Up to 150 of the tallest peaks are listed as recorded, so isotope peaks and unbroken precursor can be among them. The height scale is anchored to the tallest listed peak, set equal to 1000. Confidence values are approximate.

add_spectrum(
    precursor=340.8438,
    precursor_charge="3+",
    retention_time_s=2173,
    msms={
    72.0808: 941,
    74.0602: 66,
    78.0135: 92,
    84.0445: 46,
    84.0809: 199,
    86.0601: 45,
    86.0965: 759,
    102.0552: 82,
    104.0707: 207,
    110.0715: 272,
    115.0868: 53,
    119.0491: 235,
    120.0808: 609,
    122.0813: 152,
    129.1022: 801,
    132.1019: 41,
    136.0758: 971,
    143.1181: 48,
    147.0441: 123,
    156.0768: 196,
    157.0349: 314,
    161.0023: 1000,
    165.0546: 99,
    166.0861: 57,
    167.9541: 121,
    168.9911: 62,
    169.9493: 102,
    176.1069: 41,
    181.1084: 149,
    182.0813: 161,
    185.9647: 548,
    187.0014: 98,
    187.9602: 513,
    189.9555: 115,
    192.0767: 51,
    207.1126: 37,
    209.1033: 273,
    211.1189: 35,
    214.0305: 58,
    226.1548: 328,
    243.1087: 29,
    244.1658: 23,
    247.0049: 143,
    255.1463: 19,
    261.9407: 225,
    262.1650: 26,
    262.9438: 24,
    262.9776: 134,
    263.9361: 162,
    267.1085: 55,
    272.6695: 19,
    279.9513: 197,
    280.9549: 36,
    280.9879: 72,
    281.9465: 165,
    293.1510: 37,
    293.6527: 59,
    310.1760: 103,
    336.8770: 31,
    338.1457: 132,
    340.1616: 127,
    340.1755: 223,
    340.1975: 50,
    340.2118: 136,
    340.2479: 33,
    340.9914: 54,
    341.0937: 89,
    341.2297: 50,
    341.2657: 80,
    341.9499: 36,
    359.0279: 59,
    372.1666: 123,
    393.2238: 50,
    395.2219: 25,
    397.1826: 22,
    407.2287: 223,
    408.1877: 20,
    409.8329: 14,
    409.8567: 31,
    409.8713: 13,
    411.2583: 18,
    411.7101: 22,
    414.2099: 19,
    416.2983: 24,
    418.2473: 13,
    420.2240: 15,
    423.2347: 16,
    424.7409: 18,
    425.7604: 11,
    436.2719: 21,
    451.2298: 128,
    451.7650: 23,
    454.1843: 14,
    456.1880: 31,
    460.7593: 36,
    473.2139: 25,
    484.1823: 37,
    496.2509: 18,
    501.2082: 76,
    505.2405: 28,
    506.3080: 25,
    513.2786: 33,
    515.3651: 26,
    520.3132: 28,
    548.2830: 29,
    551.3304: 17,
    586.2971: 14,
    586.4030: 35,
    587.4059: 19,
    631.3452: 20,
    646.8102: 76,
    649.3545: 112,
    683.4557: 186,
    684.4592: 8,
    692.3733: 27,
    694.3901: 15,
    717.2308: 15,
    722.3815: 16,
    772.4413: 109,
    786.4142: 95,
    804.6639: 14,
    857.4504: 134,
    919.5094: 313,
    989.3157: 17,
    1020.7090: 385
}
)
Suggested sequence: YAHELPKY
Assignment confidence: secure
Modified residues: none
Matched intensity: 24%
Bonds covered: 7 of 7
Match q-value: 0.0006
Protein's organism: Homo sapiens
Neutral mass: 1019.510 Da
Stretches of unproven order: none
Labelled peaks: immonium E-H2O = 84.0445 | immonium K-NH3 = 84.0809 | immonium L/I = 86.0965 | immonium E = 102.0552 | immonium H = 110.0715 | immonium Y = 136.0758 | y1 = 182.0813 | a2 = 207.1126 | y2-NH3 = 293.1510 | y2 = 310.1760 | int(AHE) = 338.1457 | b3 = 372.1666 | y3 = 407.2287 | b7-NH3++ = 411.7101 | b7++ = 420.2240 | int(AHEL) = 451.2298 | a4 = 473.2139 | b4 = 501.2082 | y4 = 520.3132 | y5-H2O = 631.3452 | y5 = 649.3545 | y6 = 786.4142 | y7 = 857.4504

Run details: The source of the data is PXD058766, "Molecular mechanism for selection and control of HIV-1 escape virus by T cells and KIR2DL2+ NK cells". The study's record names Homo sapiens and Human immunodeficiency virus 1. Recorded for this sample: strain: CD4.221-C*12:02; material: B lymphoblastoid cells; treatment: HIV-1 NL4-3 PolV472A infection; genotype: virus Pol V472A mutant; time: 3 days post infection; extract: HLA class I peptides (W6/32 immunoprecipitation); fraction: odd fraction pool. No protease was added before measurement. Instrument = Q Exactive HF.